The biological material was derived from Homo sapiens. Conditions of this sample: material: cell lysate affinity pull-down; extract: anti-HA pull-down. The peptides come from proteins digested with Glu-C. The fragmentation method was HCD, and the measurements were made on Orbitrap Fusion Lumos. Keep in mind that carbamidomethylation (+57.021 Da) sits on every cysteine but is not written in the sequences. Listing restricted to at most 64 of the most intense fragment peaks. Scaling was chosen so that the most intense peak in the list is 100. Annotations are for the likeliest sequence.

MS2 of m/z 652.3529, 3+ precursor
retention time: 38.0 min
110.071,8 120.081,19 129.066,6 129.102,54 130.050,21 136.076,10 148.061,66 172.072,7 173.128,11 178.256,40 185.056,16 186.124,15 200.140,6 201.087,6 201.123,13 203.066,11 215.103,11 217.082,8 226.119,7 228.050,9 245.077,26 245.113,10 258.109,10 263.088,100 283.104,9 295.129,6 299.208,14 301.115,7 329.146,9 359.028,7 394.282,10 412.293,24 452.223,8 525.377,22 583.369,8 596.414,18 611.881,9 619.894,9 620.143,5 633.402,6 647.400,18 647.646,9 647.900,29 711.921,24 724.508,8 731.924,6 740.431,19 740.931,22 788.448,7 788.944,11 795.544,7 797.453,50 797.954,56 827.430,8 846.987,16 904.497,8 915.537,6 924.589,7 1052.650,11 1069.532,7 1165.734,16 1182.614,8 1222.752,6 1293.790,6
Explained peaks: y1 at 148.061, y2 at 263.088, b3 at 299.208, b4 at 412.293, b5 at 525.377, b6 at 596.414, b7 at 724.508, b8 at 795.544, b9 at 924.589, b10 at 1052.650, b11 at 1165.734, b11 2+ at 583.369, b12 at 1222.752, b12 2+ at 611.881, b13 at 1293.790, b13 2+ at 647.400, b14 2+ at 711.921, b15 2+ at 740.431, b16 2+ at 797.453, b17 2+ at 846.987, b18 2+ at 904.497, y1-H2O at 130.050, y2-H2O at 245.077, b4-H2O at 394.282, b15-NH3 2+ at 731.924, b16-H2O 2+ at 788.448, b16-NH3 2+ at 788.944, GA internal at 129.066, GN internal at 172.072, GK internal at 186.124, AK internal at 200.140, AE internal at 201.087, VD internal at 215.103, EQ internal at 258.109, EGN-H2O internal at 283.104, EGN internal at 301.115, AEQ internal at 329.146, b13 2+ iso1 at 647.900, b15 2+ iso1 at 740.931, b16 2+ iso1 at 797.954
Best hit: IGKLLAKAEQLGAEGNVDE - very strong, 99%
Modifications: none
Formula: C84H143N23O30
Calculated monoisotopic mass: 1954.0371 Da
Intensity explained: 71%
Cleavages seen: 16 of 18
Taxon: Homo sapiens
Residues whose order the peaks leave open: I1-K3